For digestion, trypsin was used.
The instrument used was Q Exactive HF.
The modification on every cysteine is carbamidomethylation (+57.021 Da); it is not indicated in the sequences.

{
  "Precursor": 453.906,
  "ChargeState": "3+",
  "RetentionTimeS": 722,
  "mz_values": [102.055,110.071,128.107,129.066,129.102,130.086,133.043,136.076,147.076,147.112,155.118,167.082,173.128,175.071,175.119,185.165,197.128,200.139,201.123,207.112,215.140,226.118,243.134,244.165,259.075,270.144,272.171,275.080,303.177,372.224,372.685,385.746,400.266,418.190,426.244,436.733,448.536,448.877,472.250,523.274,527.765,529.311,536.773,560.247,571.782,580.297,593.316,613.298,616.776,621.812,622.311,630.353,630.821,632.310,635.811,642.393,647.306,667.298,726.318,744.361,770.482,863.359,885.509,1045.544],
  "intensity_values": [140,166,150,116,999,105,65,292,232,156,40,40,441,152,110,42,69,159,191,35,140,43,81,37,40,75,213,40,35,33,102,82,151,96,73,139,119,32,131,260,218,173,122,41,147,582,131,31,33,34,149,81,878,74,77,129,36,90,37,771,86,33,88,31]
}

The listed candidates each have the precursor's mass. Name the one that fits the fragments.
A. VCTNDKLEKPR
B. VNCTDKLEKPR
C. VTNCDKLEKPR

Chosen: C (VTNCDKLEKPR). The matched b and y ions number 9 for A, 9 for B and 13 for C.

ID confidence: confident, 99%
Peak labels: 102.055 immonium E, 133.043 immonium C(cam), 173.128 a2, 175.119 y1, 201.123 b2, 272.171 y2, 385.746 y6 2+, 400.266 y3, 523.274 y8 2+, 529.311 y4, 571.782 y9-NH3 2+, 580.297 y9 2+, 621.812 y10-H2O 2+, 622.311 y10-NH3 2+, 630.821 y10 2+, 642.393 y5, 770.482 y6, 885.509 y7, 1045.544 y8